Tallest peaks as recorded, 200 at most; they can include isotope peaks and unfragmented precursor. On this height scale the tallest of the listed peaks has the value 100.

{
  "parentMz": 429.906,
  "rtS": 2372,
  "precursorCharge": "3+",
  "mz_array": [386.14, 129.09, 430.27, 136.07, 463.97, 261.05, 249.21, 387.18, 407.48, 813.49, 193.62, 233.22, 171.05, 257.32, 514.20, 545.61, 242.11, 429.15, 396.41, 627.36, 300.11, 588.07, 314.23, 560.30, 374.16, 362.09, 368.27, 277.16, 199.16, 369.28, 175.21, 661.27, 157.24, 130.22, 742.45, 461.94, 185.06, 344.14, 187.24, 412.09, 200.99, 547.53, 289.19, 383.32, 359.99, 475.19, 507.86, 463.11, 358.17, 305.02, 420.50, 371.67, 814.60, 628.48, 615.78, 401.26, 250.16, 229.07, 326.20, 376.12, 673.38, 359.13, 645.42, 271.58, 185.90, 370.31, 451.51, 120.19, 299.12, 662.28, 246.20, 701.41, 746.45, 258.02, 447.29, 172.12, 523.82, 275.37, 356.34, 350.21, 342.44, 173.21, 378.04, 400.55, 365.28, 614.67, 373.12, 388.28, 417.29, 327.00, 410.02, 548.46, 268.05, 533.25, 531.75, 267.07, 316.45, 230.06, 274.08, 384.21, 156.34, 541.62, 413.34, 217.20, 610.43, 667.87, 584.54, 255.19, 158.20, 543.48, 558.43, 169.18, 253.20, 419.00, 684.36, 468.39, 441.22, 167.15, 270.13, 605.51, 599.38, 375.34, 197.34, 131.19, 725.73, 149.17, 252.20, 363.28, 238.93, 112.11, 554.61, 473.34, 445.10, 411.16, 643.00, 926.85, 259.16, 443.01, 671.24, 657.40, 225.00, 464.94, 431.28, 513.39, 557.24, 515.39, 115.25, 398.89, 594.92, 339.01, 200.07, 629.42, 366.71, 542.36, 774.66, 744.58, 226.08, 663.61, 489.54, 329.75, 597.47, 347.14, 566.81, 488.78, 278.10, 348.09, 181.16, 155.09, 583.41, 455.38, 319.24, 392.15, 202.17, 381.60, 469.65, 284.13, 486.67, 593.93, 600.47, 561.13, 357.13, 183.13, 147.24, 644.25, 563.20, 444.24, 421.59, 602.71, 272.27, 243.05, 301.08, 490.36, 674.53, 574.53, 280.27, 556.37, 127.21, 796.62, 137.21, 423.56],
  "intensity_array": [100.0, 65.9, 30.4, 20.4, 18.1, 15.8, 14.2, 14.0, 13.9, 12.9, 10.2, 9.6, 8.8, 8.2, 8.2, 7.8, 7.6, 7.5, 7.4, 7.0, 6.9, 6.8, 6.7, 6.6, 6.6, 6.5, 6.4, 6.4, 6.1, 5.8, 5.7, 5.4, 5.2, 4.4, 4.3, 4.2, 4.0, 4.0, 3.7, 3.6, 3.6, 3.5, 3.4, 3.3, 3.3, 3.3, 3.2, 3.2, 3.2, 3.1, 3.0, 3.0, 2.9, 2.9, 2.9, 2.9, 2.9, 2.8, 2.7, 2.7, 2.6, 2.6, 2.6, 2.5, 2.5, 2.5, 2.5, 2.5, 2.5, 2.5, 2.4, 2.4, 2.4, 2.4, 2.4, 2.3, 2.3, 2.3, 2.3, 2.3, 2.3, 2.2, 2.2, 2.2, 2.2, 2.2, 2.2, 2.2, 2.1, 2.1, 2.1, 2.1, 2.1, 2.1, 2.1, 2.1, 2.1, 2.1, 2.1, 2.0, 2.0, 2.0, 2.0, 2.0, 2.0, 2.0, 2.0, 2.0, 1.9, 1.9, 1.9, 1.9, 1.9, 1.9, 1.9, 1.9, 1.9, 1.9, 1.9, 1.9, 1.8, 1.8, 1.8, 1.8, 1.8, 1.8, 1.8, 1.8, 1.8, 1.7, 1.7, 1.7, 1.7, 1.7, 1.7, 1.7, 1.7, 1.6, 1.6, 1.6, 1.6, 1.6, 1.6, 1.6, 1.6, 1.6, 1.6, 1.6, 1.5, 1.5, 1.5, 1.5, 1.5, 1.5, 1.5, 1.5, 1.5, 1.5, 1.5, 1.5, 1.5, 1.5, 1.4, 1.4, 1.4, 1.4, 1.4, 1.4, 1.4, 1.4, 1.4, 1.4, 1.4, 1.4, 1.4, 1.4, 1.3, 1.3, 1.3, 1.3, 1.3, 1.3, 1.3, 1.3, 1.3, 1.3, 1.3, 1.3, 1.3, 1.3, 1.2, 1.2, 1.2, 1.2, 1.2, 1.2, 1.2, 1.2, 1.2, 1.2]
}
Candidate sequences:
- TPYIADLKPGGR: 0.99
Modifications: none
Calculated monoisotopic mass: 1286.6983 Da
Bond coverage: 8 of 11
From protein: Dihydroxy-acid dehydratase (ilvD, A0A1P8QVI2)
Residues: 307-318
Protein's organism: Methylorubrum extorquens
Peak annotations: 289.19 y(3), 386.14 y(4), 193.62 y(4)^2, 514.20 y(5), 627.36 y(6), 742.45 y(7), 813.49 y(8), 407.48 y(8)^2, 463.97 y(9)^2, 199.16 b(2), 362.09 b(3), 475.19 b(4), 661.27 b(6), 171.05 a(2), 136.07 imm Y, 363.28 b(3) 13C, 387.18 y(4) 13C, 515.39 y(5) 13C, 628.48 y(6) 13C, 662.28 b(6) 13C, 814.60 y(8) 13C

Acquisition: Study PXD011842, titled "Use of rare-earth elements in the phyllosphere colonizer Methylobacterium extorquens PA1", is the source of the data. Sample origin: Methylorubrum extorquens PA1. Peptides were generated by digestion with trypsin. Instrument: Orbitrap Fusion (fragmentation by HCD). The fragment scans are low resolution (about ±0.5 m/z).